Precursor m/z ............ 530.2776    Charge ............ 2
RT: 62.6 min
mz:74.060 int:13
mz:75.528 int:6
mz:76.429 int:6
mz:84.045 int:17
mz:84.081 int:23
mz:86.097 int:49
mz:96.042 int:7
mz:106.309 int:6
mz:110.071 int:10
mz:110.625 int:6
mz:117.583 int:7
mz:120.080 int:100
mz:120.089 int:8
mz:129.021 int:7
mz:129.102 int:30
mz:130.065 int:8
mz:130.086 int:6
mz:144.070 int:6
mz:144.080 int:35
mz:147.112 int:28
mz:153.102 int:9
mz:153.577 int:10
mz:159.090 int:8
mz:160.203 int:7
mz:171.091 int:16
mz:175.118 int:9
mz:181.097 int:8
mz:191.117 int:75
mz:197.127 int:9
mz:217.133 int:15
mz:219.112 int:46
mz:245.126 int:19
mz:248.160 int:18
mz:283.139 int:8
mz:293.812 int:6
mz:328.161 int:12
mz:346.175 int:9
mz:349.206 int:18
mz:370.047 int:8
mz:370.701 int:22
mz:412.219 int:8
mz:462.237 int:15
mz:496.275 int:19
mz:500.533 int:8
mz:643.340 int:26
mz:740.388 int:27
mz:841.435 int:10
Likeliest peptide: AFTPFFTTK
P(correct): 99%
Theoretical neutral mass: 1058.5437 Da; Mass error: -2.9 ppm; Bonds covered: 7 of 8; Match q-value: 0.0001; Protein's organism: Nitrospira moscoviensis; Measured neutral mass: 1058.541 Da; Stretches of unproven order: A1-F2
What each peak is: imm T 74.060 | imm K-NH3 84.081 | imm F 120.080 | y_1-H2O+ 129.102 | y_1-NH3+ 130.086 | y_1+ 147.112 | a_2+ 191.117 | internal-PF-CO 217.133 | b_2+ 219.112 | internal-PF 245.126 | y_2+ 248.160 | internal-FTP-H2O 328.161 | internal-FTP 346.175 | y_3+ 349.206 | y_6++ 370.701 | y_7-H2O++ 412.219 | y_4+ 496.275 | y_5+ 643.340 | y_6+ 740.388 | y_7+ 841.435

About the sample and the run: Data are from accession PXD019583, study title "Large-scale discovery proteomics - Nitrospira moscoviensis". Organism of origin: Nitrospira moscoviensis. Sample conditions: run type: fraction series; strain: M-1; genome: NZ_CP011801.1; material: cells; medium: NOB mineral salts medium with nitrite; setting: membrane bioreactor, steady state; extract: soluble protein fraction, high pH reversed-phase fractionated; fraction: high pH fraction 7. Peptides were generated by digestion with trypsin. For these measurements the instrument was Q Exactive.